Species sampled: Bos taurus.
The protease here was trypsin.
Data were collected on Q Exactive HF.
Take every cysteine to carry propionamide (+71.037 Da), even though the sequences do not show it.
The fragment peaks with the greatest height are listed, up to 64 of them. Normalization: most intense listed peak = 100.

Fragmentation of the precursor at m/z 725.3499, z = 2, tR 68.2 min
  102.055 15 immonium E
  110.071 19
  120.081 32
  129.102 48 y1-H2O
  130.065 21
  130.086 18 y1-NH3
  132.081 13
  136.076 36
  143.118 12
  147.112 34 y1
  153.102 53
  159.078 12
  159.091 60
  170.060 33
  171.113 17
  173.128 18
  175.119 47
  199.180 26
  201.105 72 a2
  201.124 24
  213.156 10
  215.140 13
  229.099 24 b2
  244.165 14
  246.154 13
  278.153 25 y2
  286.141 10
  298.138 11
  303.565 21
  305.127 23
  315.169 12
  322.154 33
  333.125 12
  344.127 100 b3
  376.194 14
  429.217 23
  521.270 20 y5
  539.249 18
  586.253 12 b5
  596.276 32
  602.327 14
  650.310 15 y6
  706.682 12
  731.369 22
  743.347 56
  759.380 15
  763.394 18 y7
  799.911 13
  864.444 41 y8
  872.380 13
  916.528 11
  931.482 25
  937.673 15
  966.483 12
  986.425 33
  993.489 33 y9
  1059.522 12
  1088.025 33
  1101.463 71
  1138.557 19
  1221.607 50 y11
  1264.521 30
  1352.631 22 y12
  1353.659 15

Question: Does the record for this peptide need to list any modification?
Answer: None.

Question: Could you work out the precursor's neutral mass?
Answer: With 1.00728 as the proton mass, (m/z − 1.00728) × 2 = 1448.685 Da.

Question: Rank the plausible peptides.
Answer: PMDIETIEGSVMK
Estimated confidence: 99%

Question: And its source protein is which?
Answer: Pyruvate dehydrogenase E1 component subunit beta, mitochondrial (PDHB, P11966), residues 273 to 285.

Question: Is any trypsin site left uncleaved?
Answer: The peptide contains none.

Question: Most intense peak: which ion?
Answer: For m/z 344.127, the assignment is b3: the first 3 residues (PMD), charge 1+.